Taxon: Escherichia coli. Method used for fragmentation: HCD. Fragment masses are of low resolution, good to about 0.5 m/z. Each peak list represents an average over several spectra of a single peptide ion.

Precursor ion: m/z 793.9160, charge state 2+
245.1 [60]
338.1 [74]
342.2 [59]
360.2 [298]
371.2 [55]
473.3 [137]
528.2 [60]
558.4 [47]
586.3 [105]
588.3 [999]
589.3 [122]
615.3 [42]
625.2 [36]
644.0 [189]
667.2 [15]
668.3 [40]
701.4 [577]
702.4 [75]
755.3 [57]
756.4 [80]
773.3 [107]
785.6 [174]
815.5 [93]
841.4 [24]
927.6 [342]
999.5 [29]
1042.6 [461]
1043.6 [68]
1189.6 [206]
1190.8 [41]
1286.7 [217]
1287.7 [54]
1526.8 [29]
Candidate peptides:
1. ADNPFDLLLPAAMAK (99%)
Mods: none
Elemental formula: C72H115N17O21S
Protein's organism: Escherichia coli
Fragment assignments:
473.3 → y5-H2O
528.2 → b5-NH3
586.3 → y11-H2O²⁺
588.3 → y6
589.3 → y6+i
644.0 → y12²⁺
701.4 → y7
702.4 → y7+i
755.3 → b7-H2O
756.4 → b7-NH3
773.3 → b7
927.6 → y9
999.5 → b9
1042.6 → y10
1043.6 → y10+i
1189.6 → y11
1190.8 → y11+i
1286.7 → y12
1287.7 → y12+i